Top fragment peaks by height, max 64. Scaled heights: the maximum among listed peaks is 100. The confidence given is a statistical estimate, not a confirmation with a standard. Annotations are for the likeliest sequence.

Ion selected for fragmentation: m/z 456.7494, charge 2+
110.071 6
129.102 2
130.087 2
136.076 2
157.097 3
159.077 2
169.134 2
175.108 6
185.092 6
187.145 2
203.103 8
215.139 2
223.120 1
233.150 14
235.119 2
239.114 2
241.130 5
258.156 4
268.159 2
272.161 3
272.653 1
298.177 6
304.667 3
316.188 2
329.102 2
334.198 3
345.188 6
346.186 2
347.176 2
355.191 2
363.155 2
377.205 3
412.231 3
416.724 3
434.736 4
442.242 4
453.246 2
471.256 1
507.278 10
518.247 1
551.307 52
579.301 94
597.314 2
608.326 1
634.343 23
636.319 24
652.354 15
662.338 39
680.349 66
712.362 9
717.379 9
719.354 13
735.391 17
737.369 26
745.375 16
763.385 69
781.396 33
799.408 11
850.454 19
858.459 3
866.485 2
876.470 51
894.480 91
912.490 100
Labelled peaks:
  233.150 y2
  334.198 y3
  471.256 y4
  258.156 b2
  345.188 b3
  442.242 b4
  579.301 b5
  680.349 b6
  781.396 b7
  215.139 y2-18
  316.188 y3-18
  453.246 y4-18
  241.130 b2-17
  662.338 b6-18
  763.385 b7-18
  551.307 a5
  652.354 a6
  912.490 prec
  110.071 immonium H
Possible identities:
- TRSPHTTL (confidence 0.99)
Monoisotopic mass: 911.4825 Da
Backbone bonds with an ion: 6 of 7
Observed mass: 911.484 Da

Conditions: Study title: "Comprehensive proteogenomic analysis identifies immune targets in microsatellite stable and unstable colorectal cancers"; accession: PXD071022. The origin of the sample is Homo sapiens. Conditions of this sample: material: primary tumor tissue (colon); clinical group: colorectal adenocarcinoma; extract: HLA class I peptides (W6/32 immunoprecipitation). Undigested sample; no protease applied. Note that the instrument was Orbitrap Ascend.